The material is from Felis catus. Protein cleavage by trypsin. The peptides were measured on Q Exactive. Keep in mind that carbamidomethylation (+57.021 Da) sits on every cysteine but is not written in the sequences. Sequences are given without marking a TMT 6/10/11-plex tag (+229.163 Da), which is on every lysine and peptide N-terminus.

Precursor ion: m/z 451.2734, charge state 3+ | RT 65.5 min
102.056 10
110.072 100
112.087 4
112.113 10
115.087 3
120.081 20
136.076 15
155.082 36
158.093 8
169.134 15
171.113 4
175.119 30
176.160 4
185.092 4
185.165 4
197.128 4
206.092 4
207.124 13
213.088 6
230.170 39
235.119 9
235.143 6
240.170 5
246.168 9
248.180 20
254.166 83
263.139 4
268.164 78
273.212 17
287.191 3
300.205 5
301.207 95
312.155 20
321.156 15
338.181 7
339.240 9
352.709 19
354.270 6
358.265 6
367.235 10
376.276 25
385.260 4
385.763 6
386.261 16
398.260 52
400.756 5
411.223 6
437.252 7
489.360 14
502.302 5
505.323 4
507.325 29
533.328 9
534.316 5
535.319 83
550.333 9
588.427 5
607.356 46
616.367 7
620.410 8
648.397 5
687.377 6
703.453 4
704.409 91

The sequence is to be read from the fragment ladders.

A precursor at m/z 451.2734 with charge 3+ means a neutral mass of 1350.798 Da.

y ladder, starting at 19.018 for water plus a proton, read from the C-terminus:
y1 175.119: +156.101 = R
y2 338.181: +163.062 = Y
y3 437.252: +99.071 = V
y4 550.333: +113.081 = L/I
y5 607.356: +57.023 = G
y6 704.409: +97.053 = P
The whole peptide (MH+) lies 647.40 above the last y ion, matching a gap, left open

b series (read from the N-terminus; start 1.007, a proton):
b1 301.207: +300.200 = A with the terminal +229.16
b2 398.260: +97.053 = P
b3 535.319: +137.059 = H
b4 648.397: +113.078 = L/I

Peptide: APHIPGLVYR | calculated mass: 1350.797 Da. The ladders do not distinguish L from I.

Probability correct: 0.99
Assigned peaks:
- imm(H), 110.072
- imm(R-NH3), 112.087
- imm(Y), 136.076
- int. PG, 155.082
- y1-NH3+, 158.093
- int. GL, 171.113
- y1+, 175.119
- int. PH-CO, 207.124
- intact tag, 230.170
- int. PH, 235.119
- int. VY-CO, 235.143
- int. VY, 263.139
- b3++, 268.164
- a1+, 273.212
- b1+, 301.207
- y2-NH3+, 321.156
- y2+, 338.181
- y6++, 352.709
- int. PGLV, 367.235
- b2+, 398.260
- y3+, 437.252
- a3+, 507.325
- b3+, 535.319
- y4+, 550.333
- y5+, 607.356
- a4+, 620.410
- b4+, 648.397
- y6-NH3+, 687.377
- y6+, 704.409